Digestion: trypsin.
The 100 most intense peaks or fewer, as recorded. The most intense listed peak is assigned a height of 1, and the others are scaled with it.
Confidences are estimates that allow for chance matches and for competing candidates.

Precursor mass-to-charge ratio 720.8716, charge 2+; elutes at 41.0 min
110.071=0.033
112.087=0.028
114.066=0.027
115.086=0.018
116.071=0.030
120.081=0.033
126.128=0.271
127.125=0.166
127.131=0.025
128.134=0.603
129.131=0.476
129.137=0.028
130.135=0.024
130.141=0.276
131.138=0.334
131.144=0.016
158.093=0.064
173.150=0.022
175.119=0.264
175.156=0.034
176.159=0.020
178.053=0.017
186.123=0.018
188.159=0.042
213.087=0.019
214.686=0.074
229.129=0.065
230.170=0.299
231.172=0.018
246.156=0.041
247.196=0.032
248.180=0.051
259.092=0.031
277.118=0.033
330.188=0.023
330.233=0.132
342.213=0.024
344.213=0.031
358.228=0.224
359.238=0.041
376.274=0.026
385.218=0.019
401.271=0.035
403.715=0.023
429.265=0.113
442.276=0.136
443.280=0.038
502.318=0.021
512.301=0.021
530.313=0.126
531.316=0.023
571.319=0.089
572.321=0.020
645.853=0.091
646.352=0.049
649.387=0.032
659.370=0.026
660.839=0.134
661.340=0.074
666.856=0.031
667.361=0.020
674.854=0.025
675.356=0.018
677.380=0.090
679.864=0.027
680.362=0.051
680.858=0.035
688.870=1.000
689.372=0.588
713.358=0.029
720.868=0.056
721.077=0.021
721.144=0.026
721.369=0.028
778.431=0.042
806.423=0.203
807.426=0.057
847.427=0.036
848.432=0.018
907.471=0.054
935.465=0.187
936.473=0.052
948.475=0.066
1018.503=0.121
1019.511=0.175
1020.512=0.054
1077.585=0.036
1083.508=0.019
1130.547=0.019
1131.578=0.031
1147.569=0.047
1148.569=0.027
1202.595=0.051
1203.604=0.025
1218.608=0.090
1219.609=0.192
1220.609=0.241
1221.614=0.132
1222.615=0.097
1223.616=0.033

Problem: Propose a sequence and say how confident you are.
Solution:
#1 (+229.16)-QATFEEM(+15.99)IAR (0.99)

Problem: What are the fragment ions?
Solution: 688.87 precursor-CH4SO++, 128.13 tag reporter, 689.37 precursor-CH4SO++ 13C, 129.13 tag reporter, 131.14 tag reporter, 230.17 intact tag, 130.14 tag reporter, 126.13 tag reporter, 175.12 y1, 358.23 b1, 806.42 b5, 935.47 b6, 1019.51 y9-CH4SO, 127.13 tag reporter, 442.28 y4-CH4SO, 330.23 a1, 530.31 b3, 1018.50 b7-CH4SO, 429.27 b2, 677.38 b4, 571.32 y5-CH4SO, 948.48 y8-CH4SO, 229.13 y2-NH3, 158.09 y1-NH3, 807.43 b5 13C, 720.87 precursor++, 907.47 a6, 1020.51 y9-CH4SO 13C, 936.47 b6 13C, 778.43 a5, 359.24 y3, 246.16 y2, 443.28 y4-CH4SO 13C, 847.43 y7-CH4SO, 401.27 a2, 120.08 imm(F), 649.39 a4, 129.14 tag reporter, 112.09 imm(R-NH3), 721.37 precursor++ 13C, 659.37 b4-H2O, 127.13 tag reporter, 342.21 y3-NH3, 130.14 tag reporter, 531.32 b3 13C, 502.32 a3, 512.30 b3-H2O, 572.32 y5-CH4SO 13C, 1083.51 y9, 848.43 y7-CH4SO 13C, 231.17 intact tag 13C, 131.14 tag reporter

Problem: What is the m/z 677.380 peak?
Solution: The peak at m/z 677.380 belongs to b4, i.e. the first 4 residues (QATF), charge 1+.

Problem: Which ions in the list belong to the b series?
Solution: b1, b2, b3, b4, b5 and b6.

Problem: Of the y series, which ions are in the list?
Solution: y1, y2, y3 and y9.